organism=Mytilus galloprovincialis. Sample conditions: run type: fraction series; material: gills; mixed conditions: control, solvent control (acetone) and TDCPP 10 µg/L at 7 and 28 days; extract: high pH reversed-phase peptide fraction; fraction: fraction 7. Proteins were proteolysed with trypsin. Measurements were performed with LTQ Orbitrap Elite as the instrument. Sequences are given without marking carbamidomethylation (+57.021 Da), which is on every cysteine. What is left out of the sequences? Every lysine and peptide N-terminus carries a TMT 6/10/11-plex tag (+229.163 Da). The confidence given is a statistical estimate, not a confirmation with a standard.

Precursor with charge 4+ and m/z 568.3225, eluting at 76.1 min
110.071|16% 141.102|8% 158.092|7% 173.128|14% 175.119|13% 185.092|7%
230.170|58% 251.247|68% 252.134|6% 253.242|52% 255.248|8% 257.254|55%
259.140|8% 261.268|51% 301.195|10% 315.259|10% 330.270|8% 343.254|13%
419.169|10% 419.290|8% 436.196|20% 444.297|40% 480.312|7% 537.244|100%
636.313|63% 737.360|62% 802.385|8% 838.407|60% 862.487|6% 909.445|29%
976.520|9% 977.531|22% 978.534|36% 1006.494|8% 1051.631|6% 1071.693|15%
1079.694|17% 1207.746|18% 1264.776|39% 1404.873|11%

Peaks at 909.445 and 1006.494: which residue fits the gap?
The gap is 97.049, which matches proline (P), residue mass 97.053.

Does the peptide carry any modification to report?
No modification to report.

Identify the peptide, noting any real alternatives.
LHKLEQGPATTVTCTR (secure)

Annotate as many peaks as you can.
537.244 y4; 636.313 y5; 737.360 y6; 838.407 y7; 230.170 tag ion; 1264.776 b7; 909.445 y8; 436.196 y3; 1207.746 b6; 1079.694 b5; 110.071 imm H; 343.254 b1; 175.119 y1; 315.259 a1; 419.169 y3-NH3; 419.290 b3^2; 1006.494 y9; 259.140 y2-NH3; 480.312 b2; 158.092 y1-NH3